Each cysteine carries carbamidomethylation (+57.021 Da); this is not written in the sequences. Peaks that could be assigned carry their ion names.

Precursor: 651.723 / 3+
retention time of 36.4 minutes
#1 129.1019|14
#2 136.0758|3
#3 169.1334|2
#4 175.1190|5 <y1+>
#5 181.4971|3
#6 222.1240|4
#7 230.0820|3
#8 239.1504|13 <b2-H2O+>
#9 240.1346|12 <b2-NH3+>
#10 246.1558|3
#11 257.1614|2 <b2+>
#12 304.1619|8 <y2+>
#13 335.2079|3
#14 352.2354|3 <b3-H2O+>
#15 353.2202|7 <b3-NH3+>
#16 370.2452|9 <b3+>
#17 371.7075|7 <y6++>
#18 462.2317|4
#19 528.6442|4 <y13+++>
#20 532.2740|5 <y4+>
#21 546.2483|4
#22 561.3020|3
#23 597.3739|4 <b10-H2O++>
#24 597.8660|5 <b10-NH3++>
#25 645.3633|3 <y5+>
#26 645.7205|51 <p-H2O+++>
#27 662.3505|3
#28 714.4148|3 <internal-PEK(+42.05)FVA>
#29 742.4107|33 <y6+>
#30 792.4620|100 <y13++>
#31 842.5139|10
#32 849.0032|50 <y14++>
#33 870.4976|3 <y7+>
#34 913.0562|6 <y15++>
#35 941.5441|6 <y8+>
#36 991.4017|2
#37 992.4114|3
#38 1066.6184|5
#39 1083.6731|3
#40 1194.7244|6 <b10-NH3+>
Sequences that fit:
* QKIPEK(+42.05)FVAKPIVEER: favoured, 80%
Measured neutral mass: 1952.147 Da

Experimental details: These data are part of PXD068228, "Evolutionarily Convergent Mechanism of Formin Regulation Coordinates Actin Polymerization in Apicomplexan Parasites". Source organism: Toxoplasma gondii ME49. Experimental condition: strain: ME49; extract: in-gel tryptic digest. Digestion enzyme: trypsin. These spectra were measured on Orbitrap Eclipse.